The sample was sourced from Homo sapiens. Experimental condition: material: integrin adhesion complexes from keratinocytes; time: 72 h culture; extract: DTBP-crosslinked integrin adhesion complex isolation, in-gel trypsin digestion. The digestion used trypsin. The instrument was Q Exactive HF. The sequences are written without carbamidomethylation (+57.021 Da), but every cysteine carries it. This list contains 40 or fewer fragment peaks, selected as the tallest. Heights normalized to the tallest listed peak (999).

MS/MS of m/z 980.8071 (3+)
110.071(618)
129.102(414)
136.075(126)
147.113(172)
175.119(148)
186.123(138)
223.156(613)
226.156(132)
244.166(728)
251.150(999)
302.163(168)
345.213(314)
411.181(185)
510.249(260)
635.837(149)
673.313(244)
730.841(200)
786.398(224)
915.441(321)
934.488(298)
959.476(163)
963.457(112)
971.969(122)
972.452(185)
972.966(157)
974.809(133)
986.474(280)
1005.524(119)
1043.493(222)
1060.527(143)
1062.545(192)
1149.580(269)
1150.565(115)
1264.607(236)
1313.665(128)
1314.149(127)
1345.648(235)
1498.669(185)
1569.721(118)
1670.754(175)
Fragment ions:
y1 +K 147.113
y2 +P 244.166
y3 +T 345.213
y10 934.488
y11 +A 1005.524
y12 +G 1062.545
y13 +S 1149.580
y14 +D 1264.607
y16 +SM[Oxidation] 1498.669
y17 +A 1569.721
y18 +T 1670.754
y27++ 1345.648
b2 +HL 251.150
b3 +C 411.181
b4 +V 510.249
b5 +Y 673.313
b6 +L 786.398
b7 +E 915.441
b8 +A 986.474
b9 +G 1043.493
b11++ +KV 635.837
y1-H2O 129.102
y2-H2O 226.156
a2 223.156
prec-CH4SO+++ 959.476
prec-H2O+++ 974.809
internal-GK 186.123
H immonium 110.071
Y immonium 136.075
Ranking:
1) HLCVYLEAGKVTASM[Oxidation]DSGAGGTSTSVTPK - 99%
Mods: oxidation on M15 | Molecular formula: C123H202N34O45S2 | Monoisotopic mass: 2939.4005 Da | Matched intensity: 84% | Cleavages seen: 19 of 28 | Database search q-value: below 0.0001 | Protein: Laminin subunit alpha-3 (LAMA3, Q16787) | Organism: Homo sapiens | Precursor neutral mass: 2939.399 Da